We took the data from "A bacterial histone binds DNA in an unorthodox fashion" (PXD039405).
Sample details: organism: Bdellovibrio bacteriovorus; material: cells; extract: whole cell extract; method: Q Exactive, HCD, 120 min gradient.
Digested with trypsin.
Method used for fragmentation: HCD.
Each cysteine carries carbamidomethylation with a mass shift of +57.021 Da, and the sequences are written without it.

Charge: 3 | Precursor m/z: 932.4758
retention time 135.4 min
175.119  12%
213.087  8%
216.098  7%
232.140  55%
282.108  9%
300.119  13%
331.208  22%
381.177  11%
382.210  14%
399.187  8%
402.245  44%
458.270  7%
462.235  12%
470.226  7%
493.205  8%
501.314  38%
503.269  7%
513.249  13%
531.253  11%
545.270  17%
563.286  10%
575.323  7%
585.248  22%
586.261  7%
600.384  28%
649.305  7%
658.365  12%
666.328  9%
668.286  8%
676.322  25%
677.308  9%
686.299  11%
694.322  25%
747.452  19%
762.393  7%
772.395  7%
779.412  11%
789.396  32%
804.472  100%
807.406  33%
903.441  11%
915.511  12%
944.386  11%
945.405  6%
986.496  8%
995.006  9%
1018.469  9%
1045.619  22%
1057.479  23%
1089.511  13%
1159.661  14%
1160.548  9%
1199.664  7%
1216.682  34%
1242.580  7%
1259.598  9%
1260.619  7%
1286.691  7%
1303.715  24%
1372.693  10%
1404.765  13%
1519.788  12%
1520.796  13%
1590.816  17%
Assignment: MTAGGLYIPDSVADTSGNLQGFVVAVGR
How sure: 99%
Molecular formula: C122H195N33O40S; Theoretical neutral mass: 2794.3960 Da; Precursor error: +3.4 ppm; Bonds covered: 18 of 27; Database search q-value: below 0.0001; Protein: Co-chaperonin GroES (groES, Q6MI28); Measured neutral mass: 2794.406 Da; Residues whose order the peaks leave open: M1-L6, P9-V12, L19-Q20
Peak identities:
- 175.119: y1
- 213.087: PD internal
- 232.140: y2
- 282.108: PDS-H2O internal
- 300.119: PDS internal
- 331.208: y3
- 399.187: PDSV internal
- 402.245: y4
- 470.226: PDSVA internal
- 501.314: y5
- 513.249: b6-H2O
- 531.253: b6
- 585.248: PDSVAD internal
- 600.384: y6
- 666.328: a7
- 676.322: b7-H2O
- 694.322: b7
- 747.452: y7
- 779.412: a8
- 789.396: b8-H2O
- 804.472: y8
- 807.406: b8
- 915.511: y9-NH3
- 986.496: y20-NH3++
- 995.006: y20++
- 1045.619: y10
- 1159.661: y11
- 1199.664: y12-NH3
- 1216.682: y12
- 1286.691: y13-NH3
- 1303.715: y13
- 1404.765: y14
- 1519.788: y15
- 1520.796: y15 isotope
- 1590.816: y16